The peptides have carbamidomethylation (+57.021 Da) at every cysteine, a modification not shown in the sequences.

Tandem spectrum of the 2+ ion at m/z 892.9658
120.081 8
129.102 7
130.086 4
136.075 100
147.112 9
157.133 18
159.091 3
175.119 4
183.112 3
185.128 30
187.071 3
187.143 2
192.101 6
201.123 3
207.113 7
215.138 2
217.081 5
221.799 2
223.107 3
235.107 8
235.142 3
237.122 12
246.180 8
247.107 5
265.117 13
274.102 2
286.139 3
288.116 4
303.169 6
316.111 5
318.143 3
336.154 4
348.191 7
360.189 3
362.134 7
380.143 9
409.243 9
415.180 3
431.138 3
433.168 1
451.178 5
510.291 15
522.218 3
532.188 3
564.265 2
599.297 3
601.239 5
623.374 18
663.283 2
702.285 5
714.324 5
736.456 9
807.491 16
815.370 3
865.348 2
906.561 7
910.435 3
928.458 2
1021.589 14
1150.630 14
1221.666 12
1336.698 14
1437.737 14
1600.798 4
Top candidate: IAYTDAEDVAILTYVK (prob. 0.99)
Mods: none
Elemental formula: C82H129N17O27
Theoretical neutral mass: 1783.9244 Da
Error: -4.1 ppm
Cleavages seen: 14 of 15
Protein match: Telomeric repeat-binding factor 2-interacting protein 1 (Terf2ip, Q91VL8)
Location: 131-146
Order not fixed by the main ion series: I1-A2
Labelled peaks:
120.081 8 unknown
129.102 7 y1-H2O
130.086 4 y1-NH3
136.075 100 Y immonium
147.112 9 y1
157.133 18 a2
159.091 3 unknown
175.119 4 unknown
183.112 3 unknown
185.128 30 b2
187.071 3 int. DA
187.143 2 int. LT-CO
192.101 6 unknown
201.123 3 unknown
207.113 7 int. AY-CO
215.138 2 int. LT
217.081 5 int. TD
221.799 2 unknown
223.107 3 unknown
235.107 8 int. AY
235.142 3 unknown
237.122 12 int. YT-CO
246.180 8 y2
247.107 5 int. YT-H2O
265.117 13 int. YT
274.102 2 unknown
286.139 3 int. DVA
288.116 4 int. TDA
303.169 6 unknown
316.111 5 int. DAE
318.143 3 int. AYT-H2O
336.154 4 int. AYT
348.191 7 b3
360.189 3 unknown
362.134 7 int. YTD-H2O
380.143 9 int. YTD
409.243 9 y3
415.180 3 int. AEDV
431.138 3 int. DAED
433.168 1 unknown
451.178 5 int. AYTD
510.291 15 y4
522.218 3 unknown
532.188 3 unknown
564.265 2 b5
599.297 3 unknown
601.239 5 unknown
623.374 18 y5
663.283 2 unknown
702.285 5 unknown
714.324 5 unknown
736.456 9 y6
807.491 16 y7
815.370 3 unknown
865.348 2 unknown
906.561 7 y8
910.435 3 unknown
928.458 2 unknown
1021.589 14 y9
1150.630 14 y10
1221.666 12 y11
1336.698 14 y12
1437.737 14 y13
1600.798 4 y14

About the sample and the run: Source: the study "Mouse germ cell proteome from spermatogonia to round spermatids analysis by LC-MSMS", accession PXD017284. In terms of species, the sample is from Mus musculus. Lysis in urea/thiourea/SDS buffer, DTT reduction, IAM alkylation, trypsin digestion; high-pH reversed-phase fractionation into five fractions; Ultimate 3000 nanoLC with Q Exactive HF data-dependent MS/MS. Experimental condition: material: male germ cells; fraction: fraction 2. Enzymatic digestion was performed using trypsin. Run on Q Exactive HF, fragmented with HCD.